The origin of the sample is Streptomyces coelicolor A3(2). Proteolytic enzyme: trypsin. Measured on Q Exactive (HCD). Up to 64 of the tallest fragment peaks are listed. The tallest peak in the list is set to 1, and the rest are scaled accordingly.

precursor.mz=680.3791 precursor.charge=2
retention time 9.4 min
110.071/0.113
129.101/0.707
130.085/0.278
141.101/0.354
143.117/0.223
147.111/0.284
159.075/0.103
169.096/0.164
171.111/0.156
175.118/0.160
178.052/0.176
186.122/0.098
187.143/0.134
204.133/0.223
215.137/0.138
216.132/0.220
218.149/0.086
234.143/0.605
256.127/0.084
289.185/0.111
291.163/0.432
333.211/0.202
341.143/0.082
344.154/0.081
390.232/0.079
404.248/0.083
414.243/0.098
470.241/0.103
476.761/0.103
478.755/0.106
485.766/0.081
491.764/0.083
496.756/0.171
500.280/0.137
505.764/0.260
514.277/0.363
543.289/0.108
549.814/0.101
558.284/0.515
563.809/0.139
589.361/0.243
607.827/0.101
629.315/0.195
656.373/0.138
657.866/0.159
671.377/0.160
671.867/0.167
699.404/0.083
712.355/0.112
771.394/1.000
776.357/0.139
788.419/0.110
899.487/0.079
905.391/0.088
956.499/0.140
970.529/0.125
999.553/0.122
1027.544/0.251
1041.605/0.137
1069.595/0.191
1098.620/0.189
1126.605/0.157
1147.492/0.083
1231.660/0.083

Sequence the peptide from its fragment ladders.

The precursor appears at m/z 680.3791 with charge 2+; its neutral mass is 1358.744 Da.

y ions: C-terminus first, starting mass water plus a proton (19.018):
y1 147.111: +128.093 = K
y2 234.143: +87.032 = S
y3 333.211: +99.068 = V
y4 404.248: +71.037 = A
y5 589.361: +185.113 = K(+57.02)
Going from the last y ion to the whole peptide (MH+): 770.39 = a gap of unknown composition

We read the b series from the N-terminus, starting from a proton (1.007):
b2 171.111: +170.104 = perhaps A + V, or G + L/I (order unknown)
b4 414.243: +243.132 = perhaps D + K, or R + S (order unknown)
b5 543.289: +129.046 = E
b6 656.373: +113.084 = L/I
b7 771.394: +115.021 = D
b8 956.499: +185.105 = K(+57.02)
b9 1027.544: +71.045 = A
b10 1126.605: +99.061 = V
Final b -> MH+ less water: 215.14 = perhaps K + S (order unknown)

What the steps support is <gap 170.104><gap 243.132>ELDK[Carbamidomethyl]AVSK; they leave the rest open. Mass does not tell L from I, so L stands for either.

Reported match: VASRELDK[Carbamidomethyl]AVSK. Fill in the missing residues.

The gap of 170.104 is VA, calculated 170.106.
The gap of 243.132 is SR, calculated 243.133.
The whole peptide comes to 1358.752 Da, against 1358.744 measured.

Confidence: 0.90
Peaks accounted for: 771.394: b7+; 129.101: y1-H2O+; 234.143: y2+; 514.277: b9++; 147.111: y1+; 130.085: y1-NH3+; 505.764: b9-NH3++; 1027.544: b9+; 589.361: y5+; 143.117: a2+; 216.132: y2-H2O+; 333.211: y3+; 1098.620: a10+; 671.867: precursor-NH3++; 671.377: precursor-H2O++; 1126.605: b10+; 171.111: b2+; 956.499: b8+; 563.809: b10++; 656.373: b6+; 999.553: a9+; 543.289: b5+; 478.755: b8++; 470.241: b8-NH3++; 159.075: int. AS; 414.243: b4+; 404.248: y4+